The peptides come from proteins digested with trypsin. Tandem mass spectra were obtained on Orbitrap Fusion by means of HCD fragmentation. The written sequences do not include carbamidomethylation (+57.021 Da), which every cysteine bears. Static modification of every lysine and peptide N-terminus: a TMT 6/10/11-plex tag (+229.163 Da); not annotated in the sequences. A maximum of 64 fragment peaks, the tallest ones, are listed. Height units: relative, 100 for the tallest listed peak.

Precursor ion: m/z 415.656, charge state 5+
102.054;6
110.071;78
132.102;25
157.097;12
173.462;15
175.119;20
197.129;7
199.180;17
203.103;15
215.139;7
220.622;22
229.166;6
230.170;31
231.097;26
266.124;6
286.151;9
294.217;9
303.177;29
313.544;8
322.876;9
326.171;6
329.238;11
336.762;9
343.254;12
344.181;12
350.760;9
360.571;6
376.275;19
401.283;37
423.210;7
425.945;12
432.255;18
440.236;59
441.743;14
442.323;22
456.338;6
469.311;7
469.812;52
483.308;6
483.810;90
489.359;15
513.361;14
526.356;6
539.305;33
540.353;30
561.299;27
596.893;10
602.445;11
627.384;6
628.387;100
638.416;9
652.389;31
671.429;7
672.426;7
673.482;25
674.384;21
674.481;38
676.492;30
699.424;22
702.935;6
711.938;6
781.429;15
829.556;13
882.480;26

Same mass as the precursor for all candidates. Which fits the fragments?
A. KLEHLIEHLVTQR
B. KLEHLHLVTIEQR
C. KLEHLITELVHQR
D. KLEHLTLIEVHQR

Answer: C, KLEHLITELVHQR.

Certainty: secure
Peak labels: {"102.054": "immonium E", "110.071": "immonium H", "175.119": "y1", "197.129": "int IT-H2O", "203.103": "int TE-CO", "215.139": "int IT", "220.622": "y3²⁺", "230.170": "whole tag", "231.097": "int TE", "266.124": "int HQ", "286.151": "y2-NH3", "294.217": "b1²⁺", "303.177": "y2", "322.876": "b4³⁺", "326.171": "int ITE-H2O", "344.181": "int ITE", "350.760": "b2²⁺", "360.571": "b5³⁺", "423.210": "y3-NH3", "440.236": "y3", "441.743": "y7²⁺", "483.810": "b4²⁺", "539.305": "y4", "540.353": "b5²⁺", "596.893": "b6²⁺", "638.416": "b7-H2O²⁺", "652.389": "y5", "702.935": "b8-H2O²⁺", "711.938": "b8²⁺", "781.429": "y6", "829.556": "b3", "882.480": "y7"}